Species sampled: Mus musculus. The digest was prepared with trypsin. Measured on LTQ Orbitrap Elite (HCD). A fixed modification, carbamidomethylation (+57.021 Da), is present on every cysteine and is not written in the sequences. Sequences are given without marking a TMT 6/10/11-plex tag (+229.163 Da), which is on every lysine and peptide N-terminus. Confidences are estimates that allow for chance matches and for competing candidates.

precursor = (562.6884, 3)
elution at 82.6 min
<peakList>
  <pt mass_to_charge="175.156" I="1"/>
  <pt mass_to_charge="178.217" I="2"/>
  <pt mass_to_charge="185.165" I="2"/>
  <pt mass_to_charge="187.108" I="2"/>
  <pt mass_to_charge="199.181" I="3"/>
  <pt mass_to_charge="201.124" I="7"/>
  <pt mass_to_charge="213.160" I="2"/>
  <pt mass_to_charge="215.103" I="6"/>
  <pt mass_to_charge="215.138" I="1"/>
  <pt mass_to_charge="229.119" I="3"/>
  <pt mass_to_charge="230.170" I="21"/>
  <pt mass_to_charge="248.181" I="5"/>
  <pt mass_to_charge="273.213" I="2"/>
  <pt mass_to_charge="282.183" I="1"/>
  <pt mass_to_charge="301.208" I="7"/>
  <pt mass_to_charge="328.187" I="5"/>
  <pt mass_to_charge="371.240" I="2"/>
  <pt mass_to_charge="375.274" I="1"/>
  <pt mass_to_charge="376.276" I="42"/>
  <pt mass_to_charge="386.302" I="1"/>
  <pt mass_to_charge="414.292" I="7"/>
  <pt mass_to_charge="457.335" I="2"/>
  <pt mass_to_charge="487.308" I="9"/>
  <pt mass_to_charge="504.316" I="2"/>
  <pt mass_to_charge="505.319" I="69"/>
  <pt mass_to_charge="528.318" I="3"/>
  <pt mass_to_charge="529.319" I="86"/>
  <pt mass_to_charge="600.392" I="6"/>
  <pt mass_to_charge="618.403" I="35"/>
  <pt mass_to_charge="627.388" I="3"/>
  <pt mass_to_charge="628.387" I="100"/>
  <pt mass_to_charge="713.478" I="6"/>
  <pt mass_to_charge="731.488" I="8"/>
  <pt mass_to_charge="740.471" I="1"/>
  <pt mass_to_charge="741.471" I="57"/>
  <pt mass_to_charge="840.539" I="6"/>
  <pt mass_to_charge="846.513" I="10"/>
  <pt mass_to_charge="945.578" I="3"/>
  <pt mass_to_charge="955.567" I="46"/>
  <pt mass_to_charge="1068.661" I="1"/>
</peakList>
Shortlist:
  ALDVIVDLLEK, 0.99
Mods: only the fixed ones
Mass error: +3.1 ppm
Share of listed intensity explained: 95%
Bond coverage: 10 of 10
Protein: Secernin-3 (Scrn3, Q3TMH2)
Organism: Mus musculus
Neutral mass: 1685.043 Da
Residues the ladder does not order: none
Peak annotations: 376.276 y1; 505.319 y2; 618.403 y3; 731.488 y4; 846.513 y5; 945.578 y6; 301.208 b1; 414.292 b2; 529.319 b3; 628.387 b4; 741.471 b5; 840.539 b6; 955.567 b7; 1068.661 b8; 487.308 y2-H2O; 600.392 y3-H2O; 713.478 y4-H2O; 273.213 a1; 185.165 internal-VI-CO; 187.108 internal-DV-CO; 201.124 internal-LD-CO; 213.160 internal-VI; 215.103 internal-DV; 229.119 internal-LD; 328.187 internal-LDV; 230.170 intact tag